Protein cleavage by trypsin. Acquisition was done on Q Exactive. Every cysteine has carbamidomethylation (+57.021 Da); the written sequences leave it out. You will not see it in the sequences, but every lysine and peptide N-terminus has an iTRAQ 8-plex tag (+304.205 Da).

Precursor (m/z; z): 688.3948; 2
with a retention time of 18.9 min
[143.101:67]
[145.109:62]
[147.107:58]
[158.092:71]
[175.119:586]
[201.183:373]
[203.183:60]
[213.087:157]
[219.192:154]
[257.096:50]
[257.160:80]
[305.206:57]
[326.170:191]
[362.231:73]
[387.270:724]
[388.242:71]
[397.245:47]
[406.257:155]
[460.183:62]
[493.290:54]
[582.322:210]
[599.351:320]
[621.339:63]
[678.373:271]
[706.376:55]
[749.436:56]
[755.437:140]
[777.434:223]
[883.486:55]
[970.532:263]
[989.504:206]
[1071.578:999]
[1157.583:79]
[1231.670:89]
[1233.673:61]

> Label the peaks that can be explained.
y1-NH3 158.092 | y1 175.119 | internal-PD 213.087 | y2-NH3 257.160 | internal-PDL 326.170 | y3 387.270 | b1 406.257 | b2 493.290 | y5-NH3 582.322 | y5 599.351 | b3 621.339 | b4 678.373 | a5 749.436 | y7 755.437 | b5 777.434 | y8 883.486 | y9 970.532 | b7 989.504

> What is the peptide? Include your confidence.
TSQGVPDLVR (99%)